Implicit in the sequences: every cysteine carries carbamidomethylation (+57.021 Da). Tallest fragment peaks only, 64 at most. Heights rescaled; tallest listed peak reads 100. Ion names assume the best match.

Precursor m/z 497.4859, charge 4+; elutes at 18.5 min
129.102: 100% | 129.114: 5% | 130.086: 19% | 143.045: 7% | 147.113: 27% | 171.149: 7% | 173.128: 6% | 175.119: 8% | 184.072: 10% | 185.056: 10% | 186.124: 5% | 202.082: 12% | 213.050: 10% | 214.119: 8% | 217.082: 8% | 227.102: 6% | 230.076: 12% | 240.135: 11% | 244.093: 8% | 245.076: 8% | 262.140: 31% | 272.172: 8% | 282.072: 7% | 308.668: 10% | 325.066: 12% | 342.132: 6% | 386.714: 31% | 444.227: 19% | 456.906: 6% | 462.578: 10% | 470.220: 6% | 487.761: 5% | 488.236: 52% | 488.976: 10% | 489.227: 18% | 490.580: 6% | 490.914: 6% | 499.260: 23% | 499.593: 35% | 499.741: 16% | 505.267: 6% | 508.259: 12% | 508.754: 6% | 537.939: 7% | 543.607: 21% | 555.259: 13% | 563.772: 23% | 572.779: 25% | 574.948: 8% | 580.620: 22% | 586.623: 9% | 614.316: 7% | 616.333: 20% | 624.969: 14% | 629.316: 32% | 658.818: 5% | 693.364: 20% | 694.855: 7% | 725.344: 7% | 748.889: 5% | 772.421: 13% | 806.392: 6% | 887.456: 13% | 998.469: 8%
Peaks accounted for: 129.102: y1-H2O, 130.086: y1-NH3, 147.113: y1, 202.082: a2, 213.050: b2-NH3, 217.082: DE-CO internal, 227.102: PE internal, 230.076: b2, 244.093: DQ internal, 245.076: DE internal, 262.140: y2, 308.668: y5^2, 342.132: PED internal, 386.714: y7^2, 444.227: y8^2, 462.578: y12^3, 470.220: y4-H2O, 488.236: y4, 499.260: y9-H2O^2, 499.741: y9-NH3^2, 505.267: y13^3, 508.259: y9^2, 543.607: y14^3, 563.772: y10-H2O^2, 572.779: y10^2, 586.623: y15^3, 616.333: y5, 624.969: y16^3, 629.316: y11^2, 693.364: y12^2, 748.889: y13-NH3^2, 772.421: y7, 806.392: y14-NH3^2, 887.456: y8, 998.469: y9-NH3
Best candidate: NDEDQKIEQDGVKPEDK
Reliability: very high, 99%
PTMs: none
Calculated mass: 1985.9178 Da
Precursor mass error: -1.7 ppm
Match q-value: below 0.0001
Organism: Mus musculus
Observed mass: 1985.914 Da
Residues whose order the peaks leave open: G11-V12, P14-E15

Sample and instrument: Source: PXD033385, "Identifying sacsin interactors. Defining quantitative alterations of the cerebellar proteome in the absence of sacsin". Organisms in this study: Homo sapiens and Mus musculus. Conditions of this sample: strain: C57BL/6; material: cerebellum; genotype: wild type; extract: whole tissue lysate (8 M urea); method: Orbitrap Exploris 480. Digested with trypsin. Fragmentation method: HCD.